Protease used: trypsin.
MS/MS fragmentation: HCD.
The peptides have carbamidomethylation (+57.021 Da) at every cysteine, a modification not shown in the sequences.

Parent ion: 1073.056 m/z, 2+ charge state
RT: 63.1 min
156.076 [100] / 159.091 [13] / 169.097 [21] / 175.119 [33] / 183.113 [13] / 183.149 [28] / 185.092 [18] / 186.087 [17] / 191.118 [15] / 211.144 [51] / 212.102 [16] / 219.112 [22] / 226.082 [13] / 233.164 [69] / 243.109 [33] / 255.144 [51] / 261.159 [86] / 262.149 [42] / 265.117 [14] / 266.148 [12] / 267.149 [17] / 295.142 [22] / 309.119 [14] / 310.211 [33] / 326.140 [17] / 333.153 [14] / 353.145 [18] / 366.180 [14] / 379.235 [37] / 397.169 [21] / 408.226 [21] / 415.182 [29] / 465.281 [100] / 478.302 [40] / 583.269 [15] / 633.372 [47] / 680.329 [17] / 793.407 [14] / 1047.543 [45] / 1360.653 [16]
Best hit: IFFANQTYLPSETPAPLVH
How sure: very likely, 90%
Runners-up: none in contention
Modified residues: none
Share of listed intensity explained: 80%
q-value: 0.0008
Neutral mass: 2144.097 Da
Order not shown by the fragments: I1-F2, A4-L9, P10-T13, P14-A15, P16-L17
Matched peaks:
156.076 [100] (y1) / 159.091 [13] (?) / 169.097 [21] (internal PA) / 175.119 [33] (?) / 183.113 [13] (?) / 183.149 [28] (internal LP-28) / 185.092 [18] (internal PS) / 186.087 [17] (internal AN) / 191.118 [15] (internal FA-28) / 211.144 [51] (internal LP) / 212.102 [16] (?) / 219.112 [22] (internal FA) / 226.082 [13] (?) / 233.164 [69] (a2) / 243.109 [33] (internal NQ) / 255.144 [51] (y2) / 261.159 [86] (b2) / 262.149 [42] (?) / 265.117 [14] (internal TY) / 266.148 [12] (internal PAP) / 267.149 [17] (internal FF-28) / 295.142 [22] (internal FF) / 309.119 [14] (?) / 310.211 [33] (internal PLV) / 326.140 [17] (?) / 333.153 [14] (internal FAN) / 353.145 [18] (?) / 366.180 [14] (internal FFA) / 379.235 [37] (internal PAPL) / 397.169 [21] (?) / 408.226 [21] (b3) / 415.182 [29] (internal PSET) / 465.281 [100] (y4) / 478.302 [40] (internal PAPLV) / 583.269 [15] (internal PSETPA) / 633.372 [47] (y6) / 680.329 [17] (?) / 793.407 [14] (?) / 1047.543 [45] (y10) / 1360.653 [16] (?)